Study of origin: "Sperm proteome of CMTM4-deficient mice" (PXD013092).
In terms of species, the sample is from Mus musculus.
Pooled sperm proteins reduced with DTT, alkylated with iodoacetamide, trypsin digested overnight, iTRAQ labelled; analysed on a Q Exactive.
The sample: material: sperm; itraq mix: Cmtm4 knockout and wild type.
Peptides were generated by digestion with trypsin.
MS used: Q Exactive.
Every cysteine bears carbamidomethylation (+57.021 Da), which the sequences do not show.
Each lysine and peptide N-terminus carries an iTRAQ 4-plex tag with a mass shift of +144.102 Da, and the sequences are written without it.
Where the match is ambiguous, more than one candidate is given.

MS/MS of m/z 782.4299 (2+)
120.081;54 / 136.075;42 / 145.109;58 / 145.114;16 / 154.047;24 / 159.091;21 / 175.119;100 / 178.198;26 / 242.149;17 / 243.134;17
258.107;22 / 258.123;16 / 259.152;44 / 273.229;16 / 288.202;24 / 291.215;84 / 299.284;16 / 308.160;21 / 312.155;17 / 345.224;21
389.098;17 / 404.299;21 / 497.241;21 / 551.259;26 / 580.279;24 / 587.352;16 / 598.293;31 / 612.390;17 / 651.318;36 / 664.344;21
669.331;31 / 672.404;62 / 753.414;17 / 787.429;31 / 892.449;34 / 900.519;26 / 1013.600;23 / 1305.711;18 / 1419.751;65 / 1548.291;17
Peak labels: 136.075 (imm Y) | 145.109 (tag ion) | 175.119 (y1) | 259.152 (b1) | 345.224 (y3) | 551.259 (b3) | 664.344 (b4) | 672.404 (y6) | 787.429 (y7) | 892.449 (b6) | 900.519 (y8) | 1013.600 (y9) | 1305.711 (y11)
Sequence: NYELLDVVEAVR
Estimated probability: 0.99
Mods: only the fixed ones
Formula: C67[13C]3H114N17[15N]O22
Monoisotopic mass: 1562.8426 Da
Error: +1.7 ppm
Share of listed intensity explained: 42%
Backbone bonds with an ion: 7 of 11
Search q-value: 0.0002